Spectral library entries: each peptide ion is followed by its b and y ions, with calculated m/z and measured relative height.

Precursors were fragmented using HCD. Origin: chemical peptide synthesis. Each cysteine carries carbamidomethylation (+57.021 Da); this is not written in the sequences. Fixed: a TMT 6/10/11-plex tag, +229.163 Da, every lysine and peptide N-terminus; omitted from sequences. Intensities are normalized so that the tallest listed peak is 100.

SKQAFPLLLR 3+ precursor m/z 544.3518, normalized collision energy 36
1230.761=1 b7+|1020.624=8 b5+|
957.588=8 y8+|873.556=5 b4+|
829.529=11 y7+|802.519=1 b3+|
758.492=14 y6+|728.968=17 b9++|
672.426=47 b8++|657.927=9 y9++|
615.884=100 b7++|611.424=41 y5+|
559.342=18 b6++|514.371=4 y4+|
510.816=96 b5++|437.282=51 b4++|
401.763=22 b3++|401.287=4 y3+|
337.734=11 b2++|317.202=5 b1+|
306.216=4 y5++|288.203=5 y2+|
175.119=73 y1+

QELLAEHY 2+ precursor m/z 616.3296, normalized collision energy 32
913.519=100 b6+|784.477=51 b5+|
713.440=41 b4+|632.304=2 y5+|
600.355=30 b3+|525.793=23 b7++|
519.220=4 y4+|487.271=14 b2+|
448.183=4 y3+|358.229=4 b1+|
319.140=34 y2+

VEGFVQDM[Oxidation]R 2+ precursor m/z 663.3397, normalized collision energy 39
1004.525=89 b7+|889.498=17 b6+|
761.440=50 b5+|662.371=100 b4+|
515.303=44 b3+|458.281=67 b2+|
329.239=89 b1+|322.154=100 y2+|
175.119=78 y1+

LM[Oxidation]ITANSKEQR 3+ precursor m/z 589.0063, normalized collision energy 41
1275.722=6 y9+|1162.638=23 y8+|
1061.590=15 y7+|990.553=12 y6+|
876.510=7 y5+|795.950=2 b10++|
789.478=3 y4+|775.459=9 b5+|
731.921=5 b9++|711.882=2 y10++|
704.421=5 b4+|638.365=20 y9++|
603.374=7 b3+|581.823=21 y8++|
531.299=50 y7++|495.780=6 y6++|
490.290=22 b2+|438.759=7 y5++|
432.220=6 y3+|395.243=8 y4++|
343.254=63 b1+|303.178=100 y2+|
175.119=71 y1+